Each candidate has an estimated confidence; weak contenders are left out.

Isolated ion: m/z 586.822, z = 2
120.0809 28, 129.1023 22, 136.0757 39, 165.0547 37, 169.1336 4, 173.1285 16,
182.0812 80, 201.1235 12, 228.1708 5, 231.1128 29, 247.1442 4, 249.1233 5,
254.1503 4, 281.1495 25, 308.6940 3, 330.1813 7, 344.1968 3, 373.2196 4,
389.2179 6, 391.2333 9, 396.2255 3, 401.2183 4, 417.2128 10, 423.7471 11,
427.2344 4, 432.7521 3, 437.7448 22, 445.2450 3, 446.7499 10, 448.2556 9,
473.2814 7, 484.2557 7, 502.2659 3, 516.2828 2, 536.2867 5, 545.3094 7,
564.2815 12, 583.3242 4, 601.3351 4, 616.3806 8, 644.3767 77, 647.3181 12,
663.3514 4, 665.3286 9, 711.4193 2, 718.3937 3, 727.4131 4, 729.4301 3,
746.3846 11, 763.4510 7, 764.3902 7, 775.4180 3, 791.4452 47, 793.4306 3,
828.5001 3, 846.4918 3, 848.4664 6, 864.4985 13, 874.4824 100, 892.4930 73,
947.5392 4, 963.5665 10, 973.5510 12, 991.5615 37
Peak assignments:
m/z 182.0812: y1 +Y
m/z 281.1495: y2 +V
m/z 228.1708: b2 +KV
m/z 391.2333: b3 +Y
m/z 448.2556: b4 +G
m/z 545.3094: b5 +P
m/z 644.3767: b6 +V
m/z 791.4452: b7 +F
m/z 396.2255: b7²⁺
m/z 892.4930: b8 +T
m/z 446.7499: b8²⁺
m/z 991.5615: b9 +V
m/z 373.2196: b3-H2O
m/z 874.4824: b8-H2O
m/z 437.7448: b8-H2O²⁺
m/z 973.5510: b9-H2O
m/z 616.3806: a6
m/z 763.4510: a7
m/z 864.4985: a8
m/z 963.5665: a9
m/z 173.1285: int TV-CO
m/z 201.1235: int TV
m/z 231.1128: int FT-H2O
m/z 247.1442: int VF
m/z 249.1233: int FT
m/z 254.1503: int GPV
m/z 344.1968: int PVF
m/z 401.2183: int GPVF
m/z 417.2128: int VYGP
m/z 445.2450: int PVFT
m/z 120.0809: immonium F
m/z 136.0757: immonium Y
Peptide: KVYGPVFTVY - near certain
Modifications: none | Chemical formula: C59H85N11O14 | Monoisotopic mass: 1171.6277 Da | Share of listed intensity explained: 77% | Bonds covered: 8 of 9 | Precursor neutral mass: 1171.629 Da

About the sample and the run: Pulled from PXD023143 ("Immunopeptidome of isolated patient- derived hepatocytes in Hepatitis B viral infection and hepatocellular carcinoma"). Source species: Homo sapiens. Recorded for this sample: extract: HLA-I bound peptides (immunoprecipitation). The peptides under study were measured in the absence of a protease digestion step. For these measurements the instrument was Orbitrap Fusion Lumos and fragmentation was done by HCD.